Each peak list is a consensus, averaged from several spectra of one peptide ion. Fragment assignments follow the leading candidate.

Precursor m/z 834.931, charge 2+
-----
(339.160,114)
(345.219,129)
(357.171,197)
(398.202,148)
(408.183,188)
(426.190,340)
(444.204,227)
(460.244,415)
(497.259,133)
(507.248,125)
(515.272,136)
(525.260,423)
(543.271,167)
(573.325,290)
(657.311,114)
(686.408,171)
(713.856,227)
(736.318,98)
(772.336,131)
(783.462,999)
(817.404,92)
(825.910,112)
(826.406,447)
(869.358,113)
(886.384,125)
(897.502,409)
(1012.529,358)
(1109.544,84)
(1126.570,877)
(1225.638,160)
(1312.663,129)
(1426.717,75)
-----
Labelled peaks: 345.219 = y3+; 460.244 = y4+; 573.325 = y5+; 686.408 = y6+; 783.462 = y7+; 897.502 = y8+; 1012.529 = y9+; 1126.570 = y10+; 1225.638 = y11+; 1312.663 = y12+; 1426.717 = y13+; 713.856 = y13++; 357.171 = b3+; 444.204 = b4+; 543.271 = b5+; 657.311 = b6+; 772.336 = b7+; 886.384 = b8+; 1109.544 = y10-NH3+; 339.160 = b3-H2O+; 426.190 = b4-H2O+; 525.260 = b5-H2O+; 869.358 = b8-NH3+; 515.272 = a5+; 825.910 = precursor-H2O++; 826.406 = precursor-NH3++
Best match: EINSVNDNPLIDVAR, probability 0.99
Molecular formula: C70H117N21O26
Calculated monoisotopic mass: 1667.8479 Da
Bond coverage: 11 of 14

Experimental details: The sample was taken from Zea mays. Acquired with CID fragmentation.